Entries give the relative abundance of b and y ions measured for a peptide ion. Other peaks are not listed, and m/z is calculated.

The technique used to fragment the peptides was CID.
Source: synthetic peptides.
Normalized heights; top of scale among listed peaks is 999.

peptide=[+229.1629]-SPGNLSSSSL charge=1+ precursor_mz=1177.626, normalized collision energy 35
471.276	20	b3
585.319	170	b4
593.314	20	y6
698.403	190	b5
785.435	160	b6
861.431	999	y9
872.468	160	b7
959.500	210	b8
1046.532	250	b9

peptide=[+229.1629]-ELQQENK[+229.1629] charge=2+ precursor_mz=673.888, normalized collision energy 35
359.213	500	b1
376.276	450	y1
472.297	290	b2
490.319	390	y2
494.785	30	y6^2
600.355	340	b3
619.361	999	y3
728.414	230	b4
747.420	330	y4
857.457	539	b5
875.478	320	y5
971.500	390	b6
988.562	559	y6

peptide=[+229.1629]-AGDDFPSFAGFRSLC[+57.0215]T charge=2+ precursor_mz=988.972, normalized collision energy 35
301.207	30	b1
358.229	30	b2
456.224	30	y8^2
473.256	330	b3
573.274	30	y10^2
588.283	999	b4
636.313	20	y5
695.335	20	y12^2
735.351	230	b5
749.370	150	b12^2
752.848	20	y13^2
783.382	50	y6
792.886	70	b13^2
810.362	120	y14^2
832.404	70	b6
838.872	60	y15^2
840.403	150	y7
849.428	150	b14^2
911.440	130	y8
919.436	100	b7
929.443	230	b15^2
1058.509	40	y9
1066.504	80	b8
1137.541	80	b9
1145.541	60	y10
1194.563	50	b10
1242.594	250	y11
1341.631	40	b11
1389.662	819	y12
1504.689	220	y13
1619.716	30	y14
1676.737	40	y15

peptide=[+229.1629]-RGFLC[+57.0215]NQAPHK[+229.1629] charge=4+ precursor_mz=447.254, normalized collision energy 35
257.171	230	y2^2
295.684	20	b3^2
305.697	340	y3^2
341.216	30	y4^2
352.226	100	b4^2
361.857	30	y7^3
376.276	420	y1
386.271	20	b1
399.552	20	y8^3
405.245	20	y5^2
432.242	200	b5^2
462.267	110	y6^2
470.914	50	b10^3
489.263	200	b6^2
513.335	270	y2
542.282	80	y7^2
553.292	999	b7^2
588.811	839	b8^2
590.361	60	b3
598.824	20	y8^2
610.387	470	y3
637.337	30	b9^2
681.424	20	y4
705.867	10	b10^2

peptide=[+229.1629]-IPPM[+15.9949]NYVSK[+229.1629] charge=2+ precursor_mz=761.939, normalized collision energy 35
343.254	390	b1
376.276	20	y1
440.307	10	b2
463.308	50	y2
542.289	30	y7^2
562.376	30	y3
590.815	999	y8^2
684.395	20	b4
725.440	20	y4
839.482	20	y5
961.501	10	b6
1060.570	10	b7
1083.571	20	y7
1180.623	470	y8

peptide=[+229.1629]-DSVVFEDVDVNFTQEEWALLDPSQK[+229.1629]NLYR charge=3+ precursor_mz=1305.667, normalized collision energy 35
432.229	50	b2
531.298	60	b3
569.333	20	y7^2
617.859	999	y8^2
630.366	80	b4
675.372	40	y9^2
731.914	30	y10^2
777.434	50	b5
788.456	30	y11^2
823.975	30	y12^2
906.477	60	b6
917.015	60	y13^2
981.536	50	y14^2
1021.504	180	b7
1110.087	30	y16^2
1120.572	120	b8
1137.658	30	y7
1160.610	30	y17^2
1234.711	599	y8
1235.599	430	b9
1291.166	80	y19^2
1334.668	100	b10
1349.737	120	y9
1398.214	70	y21^2
1447.748	180	y22^2
1448.711	110	b11
1462.822	60	y10
1505.261	60	y23^2
1569.783	50	y24^2
1575.906	120	y11
1595.779	80	b12
1643.317	100	y25^2
1646.943	60	y12
1692.851	150	y26^2
1696.827	30	b13
1785.901	90	y28^2
1824.885	60	b14
1833.022	50	y13
1870.940	110	b28^2
1953.928	50	b15
1962.065	10	y14

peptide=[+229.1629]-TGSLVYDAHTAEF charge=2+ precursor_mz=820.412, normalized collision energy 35
467.214	10	y4
475.271	10	b3
587.309	220	b9^2
588.355	60	b4
604.273	50	y5
637.833	460	b10^2
655.307	30	y12^2
673.351	230	b11^2
675.310	110	y6
687.424	120	b5
737.872	999	b12^2
790.337	60	y7
850.487	50	b6
953.400	40	y8
965.514	370	b7
1036.551	270	b8
1052.468	10	y9
1173.610	70	b9

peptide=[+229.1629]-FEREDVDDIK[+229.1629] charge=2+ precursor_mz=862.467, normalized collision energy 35
376.276	170	y1
377.239	30	b1
453.730	10	b5^2
489.360	999	y2
506.281	50	b2
560.777	20	b7^2
604.387	599	y3
609.830	140	y8^2
618.291	130	b8^2
662.382	50	b3
674.833	20	b9^2
719.414	50	y4
791.425	50	b4
818.482	360	y5
906.452	400	b5
933.509	60	y6
1005.520	50	b6
1062.552	50	y7
1120.547	659	b7
1218.653	90	y8
1235.574	969	b8
1347.695	10	y9
1348.658	80	b9

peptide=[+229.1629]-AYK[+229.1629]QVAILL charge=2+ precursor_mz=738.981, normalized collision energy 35
475.297	60	b4^2
524.831	160	b5^2
560.350	639	b6^2
616.892	999	b7^2
673.434	719	b8^2
949.587	10	b4
1013.692	10	y7
1048.656	20	b5
1119.693	20	b6
1176.755	10	y8
1232.777	10	b7

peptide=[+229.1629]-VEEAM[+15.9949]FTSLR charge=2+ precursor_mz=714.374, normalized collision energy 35
329.239	500	b1
458.281	999	b2
587.324	999	b3
841.424	500	y7
1099.509	500	y9

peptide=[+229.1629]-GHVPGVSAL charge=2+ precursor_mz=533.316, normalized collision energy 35
290.171	30	y3
310.690	10	b4^2
339.200	80	b5^2
389.239	410	y4
424.251	190	b2
432.250	220	b7^2
446.261	20	y5
467.769	310	b8^2
523.319	999	b3
543.314	629	y6
620.372	10	b4
642.382	50	y7
677.393	30	b5
776.462	160	b6
863.494	10	b7